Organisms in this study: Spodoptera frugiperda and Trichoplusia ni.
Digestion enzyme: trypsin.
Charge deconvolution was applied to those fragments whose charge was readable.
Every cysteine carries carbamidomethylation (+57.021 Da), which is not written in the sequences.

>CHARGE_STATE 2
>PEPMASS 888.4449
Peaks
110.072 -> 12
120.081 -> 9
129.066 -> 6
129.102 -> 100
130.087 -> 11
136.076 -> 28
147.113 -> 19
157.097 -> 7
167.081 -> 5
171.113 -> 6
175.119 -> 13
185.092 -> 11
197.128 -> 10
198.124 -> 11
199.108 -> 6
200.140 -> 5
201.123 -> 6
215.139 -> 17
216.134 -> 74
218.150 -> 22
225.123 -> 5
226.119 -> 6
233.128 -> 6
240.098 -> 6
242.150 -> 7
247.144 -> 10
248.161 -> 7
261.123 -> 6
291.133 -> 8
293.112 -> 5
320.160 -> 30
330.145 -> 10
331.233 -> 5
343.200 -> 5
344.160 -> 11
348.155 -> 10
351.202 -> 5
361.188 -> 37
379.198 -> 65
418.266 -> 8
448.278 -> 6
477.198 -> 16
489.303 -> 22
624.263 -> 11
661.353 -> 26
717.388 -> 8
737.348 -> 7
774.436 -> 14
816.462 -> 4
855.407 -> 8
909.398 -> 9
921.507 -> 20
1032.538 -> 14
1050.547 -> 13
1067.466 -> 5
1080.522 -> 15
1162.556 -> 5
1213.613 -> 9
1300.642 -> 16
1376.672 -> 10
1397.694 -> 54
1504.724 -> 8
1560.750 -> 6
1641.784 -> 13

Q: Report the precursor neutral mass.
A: That works out to 1774.875 Da: (m/z − 1.00728) × 2.

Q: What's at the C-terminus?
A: Residue: lysine (K).

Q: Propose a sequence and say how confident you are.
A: SKYPSYEFLGDASIAK
Match confidence: 0.99

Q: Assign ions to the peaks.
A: 147.11 y1; 218.15 y2; 331.23 y3; 418.27 y4; 489.30 y5; 661.35 y7; 774.44 y8; 921.51 y9; 1050.55 y10; 1213.61 y11; 1300.64 y12; 1397.69 y13; 1560.75 y14; 216.13 b2; 379.20 b3; 129.10 y1-H2O; 130.09 y1-NH3; 200.14 y2-H2O; 201.12 y2-NH3; 1032.54 y10-H2O; 198.12 b2-H2O; 199.11 b2-NH3; 361.19 b3-H2O; 351.20 a3; 157.10 internal PS-CO; 167.08 internal PS-H2O; 171.11 internal LG; 185.09 internal PS; 233.13 internal YP-CO; 261.12 internal YP; 293.11 internal YE; 330.15 internal YPS-H2O; 343.20 internal ASIA; 348.16 internal YPS; 477.20 internal PSYE; 624.26 internal PSYEF; 737.35 internal PSYEFL; 120.08 F immonium; 136.08 Y immonium

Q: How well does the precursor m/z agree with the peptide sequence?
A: The mass error is -1.4 ppm, as the calculated m/z is 888.4462.

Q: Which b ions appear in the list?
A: b2 and b3.